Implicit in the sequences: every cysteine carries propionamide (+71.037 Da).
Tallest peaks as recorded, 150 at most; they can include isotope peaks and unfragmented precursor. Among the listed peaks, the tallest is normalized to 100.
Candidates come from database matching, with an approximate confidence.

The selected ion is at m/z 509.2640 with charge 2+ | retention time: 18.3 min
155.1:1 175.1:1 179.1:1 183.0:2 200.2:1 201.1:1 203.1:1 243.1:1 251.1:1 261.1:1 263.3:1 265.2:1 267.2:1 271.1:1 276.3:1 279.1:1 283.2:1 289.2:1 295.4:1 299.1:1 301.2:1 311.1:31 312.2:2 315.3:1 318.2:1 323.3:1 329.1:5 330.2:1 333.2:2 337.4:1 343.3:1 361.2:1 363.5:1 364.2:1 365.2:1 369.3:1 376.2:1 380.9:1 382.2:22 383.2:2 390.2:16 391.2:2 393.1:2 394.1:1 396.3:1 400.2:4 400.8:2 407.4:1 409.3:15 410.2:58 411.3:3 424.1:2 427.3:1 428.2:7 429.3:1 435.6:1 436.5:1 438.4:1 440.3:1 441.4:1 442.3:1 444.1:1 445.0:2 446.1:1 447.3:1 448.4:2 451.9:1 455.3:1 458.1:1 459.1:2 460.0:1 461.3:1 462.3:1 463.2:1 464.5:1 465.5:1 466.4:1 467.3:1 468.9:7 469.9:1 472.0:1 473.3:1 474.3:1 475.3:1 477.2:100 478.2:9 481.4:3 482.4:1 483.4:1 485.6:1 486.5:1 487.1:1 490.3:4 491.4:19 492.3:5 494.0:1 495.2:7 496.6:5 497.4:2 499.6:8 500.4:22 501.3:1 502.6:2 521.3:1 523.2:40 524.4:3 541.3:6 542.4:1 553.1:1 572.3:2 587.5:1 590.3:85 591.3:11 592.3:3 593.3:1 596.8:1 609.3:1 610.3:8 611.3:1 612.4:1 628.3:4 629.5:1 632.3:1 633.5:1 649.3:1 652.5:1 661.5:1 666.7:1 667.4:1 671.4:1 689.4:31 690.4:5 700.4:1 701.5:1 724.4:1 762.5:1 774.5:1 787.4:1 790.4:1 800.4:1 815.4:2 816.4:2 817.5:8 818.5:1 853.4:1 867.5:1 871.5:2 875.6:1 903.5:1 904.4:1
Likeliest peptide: EAQVISGGEK
Confidence: 99%
Monoisotopic mass: 1016.5138 Da
Error: -0.4 ppm
Share of listed intensity explained: 72%
Bond coverage: 6 of 9
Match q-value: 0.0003
Explained peaks:
* 477.2 = y5
* 590.3 = y6
* 410.2 = b4-H2O
* 523.2 = b5-H2O
* 689.4 = y7
* 311.1 = b3-H2O
* 500.4 = precursor-H2O++
* 390.2 = y4
* 409.3 = y8++
* 591.3 = y6 isotope
* 478.2 = y5 isotope
* 610.3 = b6-H2O
* 817.5 = y8
* 428.2 = b4
* 541.3 = b5
* 329.1 = b3
* 690.4 = y7 isotope
* 400.2 = a4
* 628.3 = b6
* 333.2 = y3
* 391.2 = y4 isotope
* 429.3 = b4 isotope
* 611.3 = b6-H2O isotope
* 818.5 = y8 isotope
* 542.4 = b5 isotope
* 629.5 = b6 isotope

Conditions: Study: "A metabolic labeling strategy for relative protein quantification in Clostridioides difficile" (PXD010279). In terms of species, the sample is from Clostridioides difficile 630. The study establishes 15N metabolic labeling for relative protein quantification in Clostridioides difficile 630Δerm. Cytosolic proteomes of cells grown in complex medium (BHI) and two minimal media (CDMM, CDCM), harvested in late exponential and early stationary phase in biological triplicates, were spiked with a 15N-labelled heavy standard and compared with label-free quantification (NSAF, LFQ). Sample details: strain: 630Δerm; material: cells; extract: cytosolic protein fraction; medium: brain heart infusion (BHI) complex medium; time: late exponential phase; internal standard: 15N-labelled cells grown on 15N-CDCM. Protease: trypsin. The instrument in this experiment was LTQ Orbitrap Velos; ions were fragmented by CID. The fragment scans are low resolution (about ±0.5 m/z).